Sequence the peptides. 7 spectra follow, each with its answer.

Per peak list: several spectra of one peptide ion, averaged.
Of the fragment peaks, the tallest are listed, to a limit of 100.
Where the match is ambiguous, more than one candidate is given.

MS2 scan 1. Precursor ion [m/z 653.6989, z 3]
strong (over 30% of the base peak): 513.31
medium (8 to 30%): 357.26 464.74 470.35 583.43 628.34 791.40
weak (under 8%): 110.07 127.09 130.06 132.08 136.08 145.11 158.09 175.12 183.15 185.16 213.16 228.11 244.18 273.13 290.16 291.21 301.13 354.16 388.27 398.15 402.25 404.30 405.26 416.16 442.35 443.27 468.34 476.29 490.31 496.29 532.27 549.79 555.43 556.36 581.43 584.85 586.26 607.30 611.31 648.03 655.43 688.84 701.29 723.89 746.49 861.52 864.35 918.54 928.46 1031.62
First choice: [iTRAQ4plex]-VLLIYDGIHYDPLQR [confident, 99%]
Elemental formula: C89[13C]3H143N22[15N]O24
Fragment assignments:
110.07 → imm. H
136.08 → imm. Y
145.11 → tag ion
158.09 → y1-NH3
175.12 → y1
244.18 → b1
273.13 → int. HY-CO
301.13 → int. HY
357.26 → b2
416.16 → int. HYD
442.35 → a3
464.74 → y7²⁺
470.35 → b3
496.29 → y4-NH3
513.31 → y4
549.79 → y9²⁺
555.43 → a4
583.43 → b4
584.85 → b9²⁺
607.30 → y10²⁺
611.31 → y5-NH3
628.34 → y5
648.03 → parent-NH3³⁺
688.84 → y11²⁺
723.89 → b11²⁺
746.49 → b5
791.40 → y6
861.52 → b6
918.54 → b7
928.46 → y7
1031.62 → b8

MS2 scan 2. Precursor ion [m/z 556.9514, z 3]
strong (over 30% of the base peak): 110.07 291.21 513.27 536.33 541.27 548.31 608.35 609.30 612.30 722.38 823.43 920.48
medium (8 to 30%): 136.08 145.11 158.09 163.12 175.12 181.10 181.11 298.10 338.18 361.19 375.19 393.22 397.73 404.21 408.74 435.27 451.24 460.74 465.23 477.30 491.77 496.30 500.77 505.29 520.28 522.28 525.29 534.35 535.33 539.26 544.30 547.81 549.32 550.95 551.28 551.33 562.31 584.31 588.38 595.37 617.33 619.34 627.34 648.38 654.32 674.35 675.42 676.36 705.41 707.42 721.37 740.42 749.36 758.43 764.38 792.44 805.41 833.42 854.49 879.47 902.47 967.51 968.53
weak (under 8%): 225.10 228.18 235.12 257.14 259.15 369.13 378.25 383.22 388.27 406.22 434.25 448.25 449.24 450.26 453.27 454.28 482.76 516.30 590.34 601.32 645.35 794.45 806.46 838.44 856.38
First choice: [iTRAQ4plex]-VC[Carbamidomethyl]HAHPTLSEAFR [confident, 99%]
Elemental formula: C70[13C]3H113N22[15N]O20S
Fragment assignments:
110.07 → imm. H
145.11 → tag ion
158.09 → y1-NH3
175.12 → y1
235.12 → int. HP
298.10 → int. C[Carbamidomethyl]H
369.13 → int. C[Carbamidomethyl]HA
375.19 → b5²⁺
393.22 → y3
404.21 → b2
460.74 → y8²⁺
465.23 → b7-H2O²⁺
513.27 → a3
541.27 → b3
550.95 → parent-H2O³⁺
551.28 → parent-NH3³⁺
584.31 → a4
609.30 → y5
612.30 → b4
721.37 → a5
722.38 → y6
749.36 → b5
805.41 → y7-H2O
823.43 → y7
902.47 → y8-H2O
920.48 → y8

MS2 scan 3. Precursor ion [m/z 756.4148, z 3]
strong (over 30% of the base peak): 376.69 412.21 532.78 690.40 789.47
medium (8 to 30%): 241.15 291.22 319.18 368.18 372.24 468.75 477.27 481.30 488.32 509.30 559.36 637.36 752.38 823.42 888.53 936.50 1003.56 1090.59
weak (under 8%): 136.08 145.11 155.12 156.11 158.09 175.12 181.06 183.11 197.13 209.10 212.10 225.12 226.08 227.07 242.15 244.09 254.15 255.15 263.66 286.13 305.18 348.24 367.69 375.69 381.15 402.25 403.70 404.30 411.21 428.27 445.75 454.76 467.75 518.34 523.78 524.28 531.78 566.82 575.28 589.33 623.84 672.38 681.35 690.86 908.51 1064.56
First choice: [iTRAQ4plex]-VQHQDALQISDVVMASLLR [confident, 99%]
Elemental formula: C95[13C]3H167N28[15N]O30S
Fragment assignments:
145.11 → tag ion
158.09 → y1-NH3
175.12 → y1
242.15 → int. LQ
244.09 → int. QD
255.15 → b3²⁺
319.18 → b4²⁺
367.69 → b5-H2O²⁺
368.18 → b5-NH3²⁺
372.24 → b2
376.69 → b5²⁺
381.15 → int. HQD
403.70 → b6-NH3²⁺
412.21 → b6²⁺
468.75 → b7²⁺
481.30 → a3
488.32 → y4
509.30 → b3
523.78 → b8-H2O²⁺
524.28 → b8-NH3²⁺
532.78 → b8²⁺
559.36 → y5
589.33 → b9²⁺
623.84 → b10-H2O²⁺
637.36 → b4
672.38 → y6-H2O
681.35 → b11-H2O²⁺
690.40 → y6
752.38 → b5
789.47 → y7
823.42 → b6
888.53 → y8
908.51 → a7
936.50 → b7
1003.56 → y9
1064.56 → b8
1090.59 → y10

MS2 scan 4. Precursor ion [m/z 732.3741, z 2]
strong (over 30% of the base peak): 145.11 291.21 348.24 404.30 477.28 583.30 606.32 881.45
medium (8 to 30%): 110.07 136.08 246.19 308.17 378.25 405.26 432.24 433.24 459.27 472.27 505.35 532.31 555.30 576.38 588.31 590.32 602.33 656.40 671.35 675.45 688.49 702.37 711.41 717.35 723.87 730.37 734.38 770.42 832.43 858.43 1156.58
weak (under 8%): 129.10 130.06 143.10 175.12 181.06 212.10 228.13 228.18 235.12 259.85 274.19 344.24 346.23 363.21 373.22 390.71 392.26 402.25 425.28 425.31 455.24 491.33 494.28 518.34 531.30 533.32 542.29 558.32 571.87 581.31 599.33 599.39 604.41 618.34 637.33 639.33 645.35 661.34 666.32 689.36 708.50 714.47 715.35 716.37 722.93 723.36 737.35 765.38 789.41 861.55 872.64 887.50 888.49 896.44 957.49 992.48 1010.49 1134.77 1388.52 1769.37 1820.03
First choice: [iTRAQ4plex]-YFQFQEEGK[iTRAQ4plex] [confident, 99%]
Elemental formula: C63[13C]6H98N14[15N]2O19
Fragment assignments:
136.08 → imm. Y
145.11 → tag ion
274.19 → y1-NH3
291.21 → y1
308.17 → b1
348.24 → y2
455.24 → b2
459.27 → y3-H2O
477.28 → y3
555.30 → a3
583.30 → b3
588.31 → y4-H2O
606.32 → y4
702.37 → a4
716.37 → y5-H2O
717.35 → y5-NH3
723.36 → parent-H2O²⁺
723.87 → parent-NH3²⁺
730.37 → b4
734.38 → y5
858.43 → b5
881.45 → y6
992.48 → y7-NH3
1156.58 → y8

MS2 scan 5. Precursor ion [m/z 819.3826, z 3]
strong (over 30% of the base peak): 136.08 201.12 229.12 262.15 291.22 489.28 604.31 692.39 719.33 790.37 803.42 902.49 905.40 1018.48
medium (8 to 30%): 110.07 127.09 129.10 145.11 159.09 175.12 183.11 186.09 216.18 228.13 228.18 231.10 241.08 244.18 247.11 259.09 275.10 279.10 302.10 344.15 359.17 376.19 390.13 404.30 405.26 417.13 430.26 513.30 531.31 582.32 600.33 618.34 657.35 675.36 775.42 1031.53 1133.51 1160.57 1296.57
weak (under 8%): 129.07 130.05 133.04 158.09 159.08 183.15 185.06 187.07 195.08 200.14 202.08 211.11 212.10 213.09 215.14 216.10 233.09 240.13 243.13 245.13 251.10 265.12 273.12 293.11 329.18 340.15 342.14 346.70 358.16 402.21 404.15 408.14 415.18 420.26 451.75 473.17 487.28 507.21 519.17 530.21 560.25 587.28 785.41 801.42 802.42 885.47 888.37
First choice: [iTRAQ4plex]-VWTSGQVEEYDLDADDINSR [confident, 99%]
Elemental formula: C102[13C]3H158N27[15N]O40
Fragment assignments:
136.08 → imm. Y
145.11 → tag ion
158.09 → y1-NH3
159.08 → int. DA-CO
159.09 → imm. W
175.12 → y1
186.09 → int. GQ
187.07 → int. DA
200.14 → int. QV-CO
201.12 → int. VE-CO
202.08 → int. NS
211.11 → int. VE-H2O
216.18 → a1
228.13 → int. QV
229.12 → int. VE
231.10 → int. EE-CO
241.08 → int. EE-H2O
244.18 → b1
245.13 → y2-NH3
251.10 → int. YD-CO
259.09 → int. EE
262.15 → y2
265.12 → int. EY-CO
273.12 → int. SGQ
275.10 → int. EY-H2O
279.10 → int. YD
293.11 → int. EY
302.10 → int. DAD
340.15 → int. VEE-H2O
344.15 → int. DLD
358.16 → int. VEE
359.17 → y3-NH3
376.19 → y3
390.13 → int. EYD-H2O
408.14 → int. EYD
415.18 → int. DLDA
417.13 → int. DADD
430.26 → b2
489.28 → y4
507.21 → int. YDLD
513.30 → b3-H2O
531.31 → b3
587.28 → y5-NH3
600.33 → b4-H2O
604.31 → y5
618.34 → b4
657.35 → b5-H2O
675.36 → b5
719.33 → y6
775.42 → a6
785.41 → b6-H2O
790.37 → y7
803.42 → b6
885.47 → b7-NH3
888.37 → y8-NH3
902.49 → b7
905.40 → y8
1018.48 → y9
1031.53 → b8
1133.51 → y10
1160.57 → b9
1296.57 → y11

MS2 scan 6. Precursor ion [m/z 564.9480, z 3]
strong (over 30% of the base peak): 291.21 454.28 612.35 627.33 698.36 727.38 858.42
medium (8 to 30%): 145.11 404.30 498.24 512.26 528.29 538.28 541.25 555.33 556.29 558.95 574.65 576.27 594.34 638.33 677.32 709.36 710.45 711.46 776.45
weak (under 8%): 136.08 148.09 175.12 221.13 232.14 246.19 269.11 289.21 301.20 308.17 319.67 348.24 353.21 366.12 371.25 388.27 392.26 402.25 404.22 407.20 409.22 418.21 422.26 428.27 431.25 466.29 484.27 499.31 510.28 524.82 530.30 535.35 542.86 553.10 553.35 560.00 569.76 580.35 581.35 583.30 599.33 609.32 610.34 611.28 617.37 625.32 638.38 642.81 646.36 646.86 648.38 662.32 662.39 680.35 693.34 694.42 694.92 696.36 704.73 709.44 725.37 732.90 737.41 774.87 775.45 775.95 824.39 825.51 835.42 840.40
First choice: [iTRAQ4plex]-YTFAAHMDGTYK[iTRAQ4plex] [confident, 99%]
Elemental formula: C72[13C]6H113N17[15N]2O21S
Fragment assignments:
136.08 → imm. Y
145.11 → tag ion
269.11 → int. HM
291.21 → y1
308.17 → b1
409.22 → b2
418.21 → b6²⁺
454.28 → y2
498.24 → y7²⁺
528.29 → a3
538.28 → b3-H2O
541.25 → b8²⁺
555.33 → y3
556.29 → b3
558.95 → parent-H2O³⁺
569.76 → b9²⁺
594.34 → y4-H2O
599.33 → a4
609.32 → b4-H2O
611.28 → b10-H2O²⁺
612.35 → y4
627.33 → b4
642.81 → y10²⁺
680.35 → b5-H2O
693.34 → y11²⁺
698.36 → b5
709.36 → y5-H2O
727.38 → y5
835.42 → b6
840.40 → y6-H2O
858.42 → y6

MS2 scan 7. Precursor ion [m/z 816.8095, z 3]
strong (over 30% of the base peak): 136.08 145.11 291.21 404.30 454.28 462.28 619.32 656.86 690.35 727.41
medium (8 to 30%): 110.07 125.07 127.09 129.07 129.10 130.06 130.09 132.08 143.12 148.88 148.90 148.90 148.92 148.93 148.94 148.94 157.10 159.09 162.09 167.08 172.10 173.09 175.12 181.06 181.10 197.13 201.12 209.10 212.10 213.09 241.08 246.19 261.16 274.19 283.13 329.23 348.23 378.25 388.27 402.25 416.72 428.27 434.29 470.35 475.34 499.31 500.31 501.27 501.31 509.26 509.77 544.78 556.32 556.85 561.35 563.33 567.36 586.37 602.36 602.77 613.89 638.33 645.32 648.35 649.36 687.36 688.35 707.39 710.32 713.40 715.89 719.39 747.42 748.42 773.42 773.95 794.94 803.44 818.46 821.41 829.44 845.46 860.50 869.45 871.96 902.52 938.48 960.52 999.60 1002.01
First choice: [iTRAQ4plex]-TLMEALVASYLIK[iTRAQ4plex]PEVQVR [confident, 99%]
Elemental formula: C106[13C]6H190N26[15N]2O30S
Fragment assignments:
136.08 → imm. Y
145.11 → tag ion
175.12 → y1
274.19 → y2
402.25 → y3
462.28 → a3
500.31 → y7²⁺
501.31 → y4
556.85 → y8²⁺
619.32 → b4
727.41 → y6
773.95 → y12²⁺
803.44 → b6
902.52 → b7
999.60 → y7

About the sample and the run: The sample was taken from Plasmodium falciparum. Ions fragmented via HCD.